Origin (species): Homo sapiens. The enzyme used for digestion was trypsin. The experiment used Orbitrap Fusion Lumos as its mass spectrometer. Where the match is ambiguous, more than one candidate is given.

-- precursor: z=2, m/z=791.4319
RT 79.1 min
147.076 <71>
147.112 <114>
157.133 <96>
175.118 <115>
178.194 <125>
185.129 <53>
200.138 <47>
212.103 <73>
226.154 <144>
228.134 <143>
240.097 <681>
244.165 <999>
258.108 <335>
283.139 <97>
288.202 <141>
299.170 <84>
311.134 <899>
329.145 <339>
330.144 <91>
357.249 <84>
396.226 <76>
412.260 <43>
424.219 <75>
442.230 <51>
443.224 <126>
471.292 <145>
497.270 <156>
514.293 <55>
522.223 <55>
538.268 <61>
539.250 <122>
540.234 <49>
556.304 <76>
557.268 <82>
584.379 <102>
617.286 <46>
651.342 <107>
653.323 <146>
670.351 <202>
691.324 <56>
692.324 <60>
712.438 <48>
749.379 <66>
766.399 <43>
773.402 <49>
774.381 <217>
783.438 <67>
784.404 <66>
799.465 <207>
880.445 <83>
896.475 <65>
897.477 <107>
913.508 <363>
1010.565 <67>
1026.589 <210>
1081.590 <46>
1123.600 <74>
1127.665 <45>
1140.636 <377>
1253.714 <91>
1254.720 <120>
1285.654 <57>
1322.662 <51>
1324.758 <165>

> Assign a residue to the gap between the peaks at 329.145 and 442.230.
Here the gap is 113.085, a match for leucine or isoleucine (L/I) with its residue mass of 113.084.

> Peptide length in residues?
Peptide length = 14 residues.

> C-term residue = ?
K, lysine.

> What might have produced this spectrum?
#1 EQALNLNSQLNIPK (high, 99%)

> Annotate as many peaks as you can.
147.112  y1
157.133  int. AL-CO
185.129  int. AL
200.138  int. LN-CO
226.154  y2-H2O
228.134  int. LN
240.097  b2-H2O
244.165  y2
258.108  b2
299.170  int. ALN
311.134  b3-H2O
329.145  b3
357.249  y3
424.219  b4-H2O
442.230  b4
443.224  int. LNSQ
471.292  y4
539.250  b5-NH3
584.379  y5
651.342  b6-H2O
712.438  y6
799.465  y7
896.475  y8-NH3
913.508  y8
1026.589  y9
1123.600  y10-NH3
1140.636  y10
1253.714  y11
1254.720  y11 iso1
1324.758  y12

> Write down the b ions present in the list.
b2, b3 and b4.

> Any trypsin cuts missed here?
There are none.